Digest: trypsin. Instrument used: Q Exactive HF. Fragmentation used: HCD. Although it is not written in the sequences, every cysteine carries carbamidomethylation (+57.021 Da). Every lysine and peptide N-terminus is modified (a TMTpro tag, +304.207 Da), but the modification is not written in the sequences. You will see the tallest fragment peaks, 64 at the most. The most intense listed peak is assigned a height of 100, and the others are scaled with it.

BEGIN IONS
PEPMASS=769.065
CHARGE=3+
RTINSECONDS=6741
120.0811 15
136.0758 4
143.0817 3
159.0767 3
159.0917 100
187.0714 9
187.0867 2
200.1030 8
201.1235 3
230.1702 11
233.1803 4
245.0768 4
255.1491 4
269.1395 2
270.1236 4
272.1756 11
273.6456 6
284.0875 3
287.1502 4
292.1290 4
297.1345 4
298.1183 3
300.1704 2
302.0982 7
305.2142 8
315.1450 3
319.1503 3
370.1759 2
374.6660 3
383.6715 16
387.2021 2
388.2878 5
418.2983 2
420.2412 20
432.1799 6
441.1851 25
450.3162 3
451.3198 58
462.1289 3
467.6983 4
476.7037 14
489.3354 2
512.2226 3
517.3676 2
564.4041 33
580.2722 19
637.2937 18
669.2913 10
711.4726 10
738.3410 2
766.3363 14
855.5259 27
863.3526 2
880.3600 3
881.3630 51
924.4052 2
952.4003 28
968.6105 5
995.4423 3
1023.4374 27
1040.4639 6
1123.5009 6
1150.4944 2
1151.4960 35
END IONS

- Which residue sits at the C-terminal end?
  Lysine, K.

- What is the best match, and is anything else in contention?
  DCGEDAAQWISGFLK - 99%

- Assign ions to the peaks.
  y1 (451.3198); y2 (564.4041); y3 (711.4726); y5 (855.5259); y6 (968.6105); b1 (420.2412); b2 (580.2722); b3 (637.2937); b4 (766.3363); b5 (881.3630); b6 (952.4003); b7 (1023.4374); b8 (1151.4960); b5-H2O (863.3526); a4 (738.3410); a6 (924.4052); a7 (995.4423); a8 (1123.5009); internal-AA (143.0817); internal-GE-CO (159.0767); internal-GE (187.0714); internal-AQ (200.1030); internal-IS (201.1235); internal-ED (245.0768); internal-WI-CO (272.1756); internal-GED-H2O (284.0875); internal-QW-CO (287.1502); internal-SGF (292.1290); internal-WI (300.1704); internal-GED (302.0982); internal-QW (315.1450); internal-WIS (387.2021); internal-CGED (462.1289); F immonium (120.0811); W immonium (159.0917); tag ion (305.2142)

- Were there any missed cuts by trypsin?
  Zero.

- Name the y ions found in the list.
  y1, y2, y3, y5 and y6.

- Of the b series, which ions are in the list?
  b1, b2, b3, b4, b5, b6, b7 and b8.